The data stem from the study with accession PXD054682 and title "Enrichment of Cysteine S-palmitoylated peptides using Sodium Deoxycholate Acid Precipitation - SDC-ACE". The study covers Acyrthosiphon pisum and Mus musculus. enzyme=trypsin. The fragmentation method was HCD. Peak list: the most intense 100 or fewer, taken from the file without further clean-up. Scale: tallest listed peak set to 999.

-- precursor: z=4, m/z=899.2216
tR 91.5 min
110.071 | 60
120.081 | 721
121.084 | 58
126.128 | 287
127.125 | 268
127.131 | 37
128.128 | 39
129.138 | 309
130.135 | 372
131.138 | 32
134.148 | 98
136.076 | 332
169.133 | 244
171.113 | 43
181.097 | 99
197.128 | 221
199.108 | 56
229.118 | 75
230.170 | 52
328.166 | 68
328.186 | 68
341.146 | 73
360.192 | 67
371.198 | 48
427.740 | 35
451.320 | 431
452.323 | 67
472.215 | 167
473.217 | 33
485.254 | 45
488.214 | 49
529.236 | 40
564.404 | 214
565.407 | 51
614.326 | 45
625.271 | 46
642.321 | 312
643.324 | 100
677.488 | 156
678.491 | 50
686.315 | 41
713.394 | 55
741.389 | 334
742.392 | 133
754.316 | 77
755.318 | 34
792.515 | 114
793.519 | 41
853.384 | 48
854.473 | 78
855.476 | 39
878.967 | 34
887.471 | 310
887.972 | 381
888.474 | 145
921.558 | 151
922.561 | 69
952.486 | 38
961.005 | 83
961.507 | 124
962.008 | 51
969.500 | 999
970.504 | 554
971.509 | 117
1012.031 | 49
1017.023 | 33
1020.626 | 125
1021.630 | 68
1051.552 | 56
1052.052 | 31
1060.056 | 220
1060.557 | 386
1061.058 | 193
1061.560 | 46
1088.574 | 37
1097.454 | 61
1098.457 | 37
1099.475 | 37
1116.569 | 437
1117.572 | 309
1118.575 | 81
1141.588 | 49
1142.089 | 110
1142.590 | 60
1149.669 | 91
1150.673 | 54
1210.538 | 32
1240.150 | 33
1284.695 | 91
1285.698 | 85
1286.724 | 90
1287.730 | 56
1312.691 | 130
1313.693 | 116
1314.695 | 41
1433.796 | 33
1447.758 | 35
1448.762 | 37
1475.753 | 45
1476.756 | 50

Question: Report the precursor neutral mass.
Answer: By the relation M = (m/z − 1.00728) × 4, M is 3592.857 Da.

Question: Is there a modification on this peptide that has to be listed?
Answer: Yes. Mods: a TMTpro tag on K28.

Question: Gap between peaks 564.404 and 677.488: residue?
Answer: Gap of 113.084 observed, consistent with residue mass 113.084 for leucine or isoleucine (L/I).

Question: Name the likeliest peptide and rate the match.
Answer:
* RAEDGIVLDFPVYPTFPQDFHEVEDLIK[TMTpro] (99%)

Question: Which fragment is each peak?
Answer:
m/z 110.07: imm. H
m/z 120.08: imm. F
m/z 121.08: imm. F isotope
m/z 126.13: reporter
m/z 127.13: reporter
m/z 127.13: reporter
m/z 128.13: reporter
m/z 129.14: reporter
m/z 130.14: reporter
m/z 131.14: reporter
m/z 134.15: reporter
m/z 136.08: imm. Y
m/z 169.13: int PV-CO
m/z 171.11: int GI
m/z 181.10: int PT-H2O
m/z 197.13: int PV
m/z 199.11: int PT
m/z 229.12: int LD
m/z 328.19: int VLD
m/z 341.15: int PQD
m/z 360.19: int PVY
m/z 371.20: b7^2
m/z 427.74: b8^2
m/z 451.32: y1
m/z 452.32: y1 isotope
m/z 472.22: b4
m/z 473.22: b4 isotope
m/z 485.25: b9^2
m/z 488.21: int FPQD
m/z 529.24: b5
m/z 564.40: y2
m/z 565.41: y2 isotope
m/z 614.33: a6
m/z 625.27: int PQDFH
m/z 642.32: b6
m/z 643.32: b6 isotope
m/z 677.49: y3
m/z 678.49: y3 isotope
m/z 686.32: int PTFPQD
m/z 713.39: a7
m/z 741.39: b7
m/z 742.39: b7 isotope
m/z 754.32: int PQDFHE
m/z 755.32: int PQDFHE isotope
m/z 792.52: y4
m/z 793.52: y4 isotope
m/z 854.47: b8
m/z 855.48: b8 isotope
m/z 887.47: y12^2
m/z 887.97: y12^2 isotope
m/z 888.47: y12^2 2nd isotope
m/z 921.56: y5
m/z 922.56: y5 isotope
m/z 961.01: y13^2
m/z 961.51: y13^2 isotope
m/z 962.01: y13^2 2nd isotope
m/z 969.50: b9
m/z 970.50: b9 isotope
m/z 971.51: b9 2nd isotope
m/z 1020.63: y6
m/z 1021.63: y6 isotope
m/z 1051.55: y15-NH3^2
m/z 1052.05: y15-NH3^2 isotope
m/z 1060.06: y15^2
m/z 1060.56: y15^2 isotope
m/z 1061.06: y15^2 2nd isotope
m/z 1061.56: y15^2 3rd isotope
m/z 1088.57: a10
m/z 1116.57: b10
m/z 1117.57: b10 isotope
m/z 1118.58: b10 2nd isotope
m/z 1141.59: y16^2
m/z 1142.09: y16^2 isotope
m/z 1142.59: y16^2 2nd isotope
m/z 1149.67: y7
m/z 1150.67: y7 isotope
m/z 1284.70: a12
m/z 1285.70: a12 isotope
m/z 1286.72: y8
m/z 1287.73: y8 isotope
m/z 1312.69: b12
m/z 1313.69: b12 isotope
m/z 1314.70: b12 2nd isotope
m/z 1433.80: y9
m/z 1447.76: a13
m/z 1448.76: a13 isotope
m/z 1475.75: b13
m/z 1476.76: b13 isotope